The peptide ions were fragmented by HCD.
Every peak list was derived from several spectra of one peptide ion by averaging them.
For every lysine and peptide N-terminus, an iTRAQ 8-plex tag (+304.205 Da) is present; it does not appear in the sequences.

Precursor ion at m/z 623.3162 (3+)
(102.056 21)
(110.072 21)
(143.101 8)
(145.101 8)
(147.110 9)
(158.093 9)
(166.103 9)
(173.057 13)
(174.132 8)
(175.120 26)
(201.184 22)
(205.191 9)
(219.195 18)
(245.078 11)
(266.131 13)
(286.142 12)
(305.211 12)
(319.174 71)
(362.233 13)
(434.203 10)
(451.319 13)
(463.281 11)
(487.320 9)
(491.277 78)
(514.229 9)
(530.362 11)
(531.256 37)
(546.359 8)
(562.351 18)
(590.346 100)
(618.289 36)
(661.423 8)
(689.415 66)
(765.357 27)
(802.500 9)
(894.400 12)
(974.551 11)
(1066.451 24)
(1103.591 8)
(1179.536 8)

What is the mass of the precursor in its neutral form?
1866.927 Da, which is the difference m/z − 1.00728 multiplied by 3.

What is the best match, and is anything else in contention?
GEVVLGDEFSPDGSR [almost certain, 99%]

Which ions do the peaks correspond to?
y1 +R 175.120, y3 +GS 319.174, y4 +D 434.203, y5 +P 531.256, y5^2+ 266.131, y6 +S 618.289, y7 +F 765.357, y8 +E 894.400, y10 +GD 1066.451, y11 +L 1179.536, b1 +G 362.233, b2 +E 491.277, b3 +V 590.346, b4 +V 689.415, b5 +L 802.500, b7 +GD 974.551, b8 +E 1103.591, y1-17 158.093, y5-17 514.229, a2 463.281, a3 562.351, a4 661.423, int(GD) 173.057, int(DE) 245.078, int(LGD) 286.142, immonium E 102.056, intact tag 305.211

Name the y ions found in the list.
y1, y3, y4, y5, y6, y7, y8, y10 and y11.

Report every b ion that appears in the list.
b1, b2, b3, b4, b5, b7 and b8.

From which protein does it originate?
Phosphoribosylaminoimidazole-succinocarboxamide synthase (purC, P0A7D7), residues 185 to 199.